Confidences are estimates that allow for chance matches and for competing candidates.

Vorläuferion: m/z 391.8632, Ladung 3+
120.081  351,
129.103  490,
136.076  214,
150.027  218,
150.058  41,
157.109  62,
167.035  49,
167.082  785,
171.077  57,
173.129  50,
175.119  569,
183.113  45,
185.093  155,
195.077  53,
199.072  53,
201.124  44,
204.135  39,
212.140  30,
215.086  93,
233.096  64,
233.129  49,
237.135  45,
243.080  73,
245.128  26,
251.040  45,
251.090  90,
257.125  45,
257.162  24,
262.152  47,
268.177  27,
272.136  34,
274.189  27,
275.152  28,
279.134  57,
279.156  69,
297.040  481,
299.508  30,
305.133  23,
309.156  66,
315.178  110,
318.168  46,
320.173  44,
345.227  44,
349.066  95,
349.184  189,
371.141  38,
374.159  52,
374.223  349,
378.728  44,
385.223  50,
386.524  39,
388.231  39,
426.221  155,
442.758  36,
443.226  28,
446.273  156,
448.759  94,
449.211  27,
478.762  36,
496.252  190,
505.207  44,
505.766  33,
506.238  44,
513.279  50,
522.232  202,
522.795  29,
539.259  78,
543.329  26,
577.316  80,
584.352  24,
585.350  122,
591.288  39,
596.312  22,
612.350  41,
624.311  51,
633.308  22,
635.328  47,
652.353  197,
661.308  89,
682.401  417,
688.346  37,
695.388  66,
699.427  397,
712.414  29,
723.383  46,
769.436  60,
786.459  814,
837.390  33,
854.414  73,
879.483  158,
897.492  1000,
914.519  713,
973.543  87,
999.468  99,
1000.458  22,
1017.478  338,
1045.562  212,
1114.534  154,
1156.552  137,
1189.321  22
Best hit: RYSDRFSSR
Chance of being right: 0.99
Alternatives: none in contention
PTMs: none; Monoisotopic mass: 1172.5687 Da; Explained intensity: 23%
Fragment ions:
y1: 175.119
immonium F: 120.081
y8: 1017.478
immonium Y: 136.076
b4: 522.232
y5: 652.353
y4: 496.252
y3: 349.184
b8: 999.468
b5-NH3: 661.308
y7: 854.414
y1-H2O: 157.109
y5-NH3: 635.328
y2: 262.152
y5-NH3^2+: 318.168
internal SDRF: 506.238
b2: 320.173
b4-NH3: 505.207
y7-NH3: 837.390
y2-NH3: 245.128
y8-NH3: 1000.458

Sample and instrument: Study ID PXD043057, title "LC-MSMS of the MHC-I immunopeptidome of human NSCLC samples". Sample origin: Homo sapiens. Recorded for this sample: material: lung tumor tissue; clinical group: non-small cell lung carcinoma; extract: MHC class I immunoprecipitation (W6/32), eluted peptides. The peptides under study were measured in the absence of a protease digestion step. These spectra were measured on orbitrap.